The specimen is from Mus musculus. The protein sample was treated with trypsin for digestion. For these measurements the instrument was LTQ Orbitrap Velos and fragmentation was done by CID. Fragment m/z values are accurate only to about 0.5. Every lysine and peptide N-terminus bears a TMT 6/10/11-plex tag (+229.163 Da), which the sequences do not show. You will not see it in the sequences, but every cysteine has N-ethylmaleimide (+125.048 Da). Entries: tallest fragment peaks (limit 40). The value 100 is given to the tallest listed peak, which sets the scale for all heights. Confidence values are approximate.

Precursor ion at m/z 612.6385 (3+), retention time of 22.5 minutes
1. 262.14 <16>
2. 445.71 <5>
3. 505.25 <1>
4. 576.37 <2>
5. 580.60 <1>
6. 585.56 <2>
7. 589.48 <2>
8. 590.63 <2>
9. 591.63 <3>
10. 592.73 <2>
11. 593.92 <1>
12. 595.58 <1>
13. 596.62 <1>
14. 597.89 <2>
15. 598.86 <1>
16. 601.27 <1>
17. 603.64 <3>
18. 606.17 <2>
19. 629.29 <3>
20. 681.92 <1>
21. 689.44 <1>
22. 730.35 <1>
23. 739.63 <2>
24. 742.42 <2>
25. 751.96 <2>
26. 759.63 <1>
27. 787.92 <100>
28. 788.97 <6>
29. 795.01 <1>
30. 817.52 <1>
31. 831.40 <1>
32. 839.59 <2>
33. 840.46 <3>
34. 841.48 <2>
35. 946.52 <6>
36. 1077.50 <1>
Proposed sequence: QSMLQEMPERDSR
Conf.: 0.99
Not ruled out: none close
Error: +3.7 ppm
Share of listed intensity explained: 70%
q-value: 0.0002
Protein match: Ubiquinol-cytochrome-c reductase complex assembly factor 3 (Uqcc3, Q8K2T4)
Residues: 36-48
Protein's organism: Mus musculus
Order taken from the database: Q1-E6, M7-D11, S12-R13
Marked peaks: y2 at 262.14, y7++ at 445.71, y6-NH3 at 742.42, b11++ at 787.92, b6 at 946.52